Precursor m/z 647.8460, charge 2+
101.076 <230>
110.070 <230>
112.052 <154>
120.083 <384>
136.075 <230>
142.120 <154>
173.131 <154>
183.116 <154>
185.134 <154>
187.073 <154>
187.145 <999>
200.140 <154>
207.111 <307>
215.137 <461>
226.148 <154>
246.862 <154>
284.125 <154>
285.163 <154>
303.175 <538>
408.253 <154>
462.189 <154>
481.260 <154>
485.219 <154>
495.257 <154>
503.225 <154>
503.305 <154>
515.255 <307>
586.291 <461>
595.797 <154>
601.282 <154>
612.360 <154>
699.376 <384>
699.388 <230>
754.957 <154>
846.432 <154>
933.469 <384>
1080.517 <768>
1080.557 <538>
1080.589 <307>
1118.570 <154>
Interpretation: TIFSFIAPDQR, confident
Modifications: none
Molecular formula: C60H91N15O17
Error: +4.4 ppm
Share of listed intensity explained: 43%
Bond coverage: 7 of 10
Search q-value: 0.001
Observed mass: 1293.677 Da
Order not fixed by the main ion series: T1-I2, P8-D9, Q10-R11
Fragment assignments:
y2+	303.175
y4+	515.255
y5+	586.291
y6+	699.376
y7+	846.432
y8+	933.469
b2+	215.137
y2-H2O+	285.163
a2+	187.145
internal-APD	284.125
internal-IFSF	495.257
immonium F	120.083

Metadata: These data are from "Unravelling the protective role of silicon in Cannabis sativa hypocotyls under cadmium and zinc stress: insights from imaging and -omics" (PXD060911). Species: Cannabis sativa. The sample: material: hypocotyl; treatment: control. The protein sample was treated with trypsin for digestion. Run on TripleTOF 6600, fragmented with CID.